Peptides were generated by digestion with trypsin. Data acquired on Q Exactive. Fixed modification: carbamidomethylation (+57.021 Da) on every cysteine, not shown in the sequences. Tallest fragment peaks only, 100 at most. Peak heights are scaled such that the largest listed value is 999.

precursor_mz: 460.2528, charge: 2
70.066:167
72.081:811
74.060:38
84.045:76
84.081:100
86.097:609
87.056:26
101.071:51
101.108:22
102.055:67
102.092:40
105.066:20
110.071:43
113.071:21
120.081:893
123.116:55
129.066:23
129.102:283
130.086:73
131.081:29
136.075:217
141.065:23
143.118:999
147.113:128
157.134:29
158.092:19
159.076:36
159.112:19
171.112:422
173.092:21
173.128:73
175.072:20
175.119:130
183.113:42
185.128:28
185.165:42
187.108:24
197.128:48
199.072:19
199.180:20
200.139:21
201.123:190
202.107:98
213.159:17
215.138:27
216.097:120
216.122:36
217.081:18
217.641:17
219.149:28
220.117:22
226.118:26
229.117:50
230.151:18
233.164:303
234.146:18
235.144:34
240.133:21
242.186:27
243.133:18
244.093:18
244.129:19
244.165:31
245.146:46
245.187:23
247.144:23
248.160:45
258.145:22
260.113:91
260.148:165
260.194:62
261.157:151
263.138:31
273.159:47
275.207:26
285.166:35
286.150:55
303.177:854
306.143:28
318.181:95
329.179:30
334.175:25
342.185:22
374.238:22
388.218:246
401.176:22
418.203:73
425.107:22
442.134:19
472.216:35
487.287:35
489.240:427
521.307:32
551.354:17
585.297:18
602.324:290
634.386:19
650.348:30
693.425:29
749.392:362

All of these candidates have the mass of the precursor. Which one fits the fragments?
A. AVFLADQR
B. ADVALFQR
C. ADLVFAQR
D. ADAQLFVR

It is A, AVFLADQR.

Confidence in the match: 99%
Explained peaks: 175.119 (y1), 303.177 (y2), 418.203 (y3), 489.240 (y4), 602.324 (y5), 749.392 (y6), 171.112 (b2), 318.181 (b3), 158.092 (y1-NH3), 285.166 (y2-H2O), 286.150 (y2-NH3), 401.176 (y3-NH3), 472.216 (y4-NH3), 585.297 (y5-NH3), 143.118 (a2), 157.134 (LA-CO internal), 185.128 (LA internal), 216.097 (DQ-CO internal), 219.149 (VF-CO internal), 233.164 (FL-CO internal), 244.093 (DQ internal), 247.144 (VF internal), 261.157 (FL internal), 72.081 (Imm-V), 84.045 (Imm-Q-NH3), 86.097 (Imm-L/I), 101.071 (Imm-Q), 120.081 (Imm-F)